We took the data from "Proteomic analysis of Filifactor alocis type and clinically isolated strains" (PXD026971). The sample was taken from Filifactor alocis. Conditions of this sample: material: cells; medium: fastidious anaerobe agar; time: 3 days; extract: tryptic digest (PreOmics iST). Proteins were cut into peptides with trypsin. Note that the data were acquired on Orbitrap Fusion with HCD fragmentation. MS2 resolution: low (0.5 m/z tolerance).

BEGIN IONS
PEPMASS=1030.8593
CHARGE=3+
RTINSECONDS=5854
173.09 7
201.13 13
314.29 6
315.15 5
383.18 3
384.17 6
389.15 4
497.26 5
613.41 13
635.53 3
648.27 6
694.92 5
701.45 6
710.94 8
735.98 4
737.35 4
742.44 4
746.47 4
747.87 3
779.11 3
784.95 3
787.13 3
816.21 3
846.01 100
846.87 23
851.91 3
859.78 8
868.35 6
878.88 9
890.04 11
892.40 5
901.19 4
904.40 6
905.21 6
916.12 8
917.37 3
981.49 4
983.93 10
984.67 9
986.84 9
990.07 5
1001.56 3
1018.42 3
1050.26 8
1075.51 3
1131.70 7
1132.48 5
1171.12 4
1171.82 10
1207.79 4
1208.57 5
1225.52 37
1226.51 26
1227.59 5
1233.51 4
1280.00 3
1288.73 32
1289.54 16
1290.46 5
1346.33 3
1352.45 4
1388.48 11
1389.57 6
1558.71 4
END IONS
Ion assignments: y3 = 389.15, y7 = 868.35, y8 = 981.49, y10 = 1225.52, y10 2+ = 613.41, y11 = 1388.48, y13 = 1558.71, y18 2+ = 1001.56, y19 2+ = 1050.26, y20 2+ = 1131.70, y23 2+ = 1288.73, b2 = 201.13, b3 = 314.29, b17 2+ = 851.91, y10-NH3 = 1208.57, b4-H2O = 383.18, b5-H2O = 497.26, a2 = 173.09, a12 = 1233.51, y11 M+1 = 1389.57
Match: SLISNPGC(+57.02)YPTASALGLYPFIDNHLIEK
Match confidence: 90%
Molecular formula: C141H216N34O42S | Monoisotopic mass: 3089.5532 Da | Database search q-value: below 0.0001 | Neutral mass: 3089.556 Da | Residues whose order the peaks leave open: S1-L2, S4-N5, P6-C8, T11-L15, G16-L17, P19-F20, D22-L25, I26-K28